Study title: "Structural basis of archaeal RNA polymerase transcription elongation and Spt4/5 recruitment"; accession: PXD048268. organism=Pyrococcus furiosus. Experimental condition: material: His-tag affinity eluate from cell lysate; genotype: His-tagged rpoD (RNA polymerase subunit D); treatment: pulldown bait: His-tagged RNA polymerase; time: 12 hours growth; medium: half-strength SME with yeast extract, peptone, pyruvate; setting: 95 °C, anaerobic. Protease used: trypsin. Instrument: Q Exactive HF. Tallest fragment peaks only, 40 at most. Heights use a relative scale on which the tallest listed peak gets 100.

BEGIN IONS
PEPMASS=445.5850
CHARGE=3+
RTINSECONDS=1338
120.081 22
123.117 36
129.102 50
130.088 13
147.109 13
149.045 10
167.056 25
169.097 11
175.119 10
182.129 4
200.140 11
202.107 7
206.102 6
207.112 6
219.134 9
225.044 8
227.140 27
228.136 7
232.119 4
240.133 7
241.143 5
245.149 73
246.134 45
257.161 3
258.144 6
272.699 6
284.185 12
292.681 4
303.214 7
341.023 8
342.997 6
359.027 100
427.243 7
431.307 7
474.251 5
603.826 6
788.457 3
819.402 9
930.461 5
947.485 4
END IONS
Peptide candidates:
#1 KADRFISELQK: 0.90
PTMs: none
Error: -1.7 ppm
Matched intensity: 21%
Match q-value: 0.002
From protein: DNA-directed RNA polymerase subunit Rpo3 (rpo3, Q8U0E4)
Neutral mass: 1333.733 Da
Fragment assignments: y10^2 603.826, b2 200.140, b8 947.485, b8^2 474.251, y1-H2O 129.102, y1-NH3 130.088, y2-H2O 257.161, y2-NH3 258.144, b2-H2O 182.129, b8-NH3 930.461, immonium F 120.081